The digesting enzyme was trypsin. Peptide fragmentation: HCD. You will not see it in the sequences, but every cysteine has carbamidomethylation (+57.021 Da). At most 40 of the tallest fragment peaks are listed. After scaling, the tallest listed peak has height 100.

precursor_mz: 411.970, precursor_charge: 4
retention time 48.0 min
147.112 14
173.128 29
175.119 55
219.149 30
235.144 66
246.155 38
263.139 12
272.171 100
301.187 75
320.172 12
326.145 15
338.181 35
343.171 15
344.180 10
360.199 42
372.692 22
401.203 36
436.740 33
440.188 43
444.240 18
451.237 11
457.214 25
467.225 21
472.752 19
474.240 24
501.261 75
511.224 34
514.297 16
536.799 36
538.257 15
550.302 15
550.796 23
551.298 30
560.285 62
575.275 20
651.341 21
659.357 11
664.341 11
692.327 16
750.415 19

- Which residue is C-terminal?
  The residue is arginine (R).

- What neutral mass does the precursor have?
  Take the m/z, subtract 1.00728, multiply what remains by 4, and you get 1643.851 Da.

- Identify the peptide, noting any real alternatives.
  1. SLHEALVHGGVANNAR [secure]

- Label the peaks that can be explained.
  173.13,a2
175.12,y1
246.16,y2
320.17,b3-H2O
338.18,b3
343.17,y3-NH3
360.20,y3
444.24,b8^2
457.21,y4-NH3
467.23,b4
472.75,b9^2
474.24,y4
501.26,b10^2
538.26,b5
550.80,b11^2
551.30,b11^2 iso1
651.34,b6
750.42,b7

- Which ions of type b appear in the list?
  b3, b4, b5, b6, b7, b8, b9, b10 and b11.

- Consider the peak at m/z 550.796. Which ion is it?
  m/z 550.796 is labelled b11^2, which refers to the first 11 residues (SLHEALVHGGV), charge 2+.

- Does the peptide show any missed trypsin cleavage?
  Count: 0.

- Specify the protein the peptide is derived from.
  CTP synthase (pyrG, Q6MPP0, Bdellovibrio bacteriovorus), residues 307 to 322.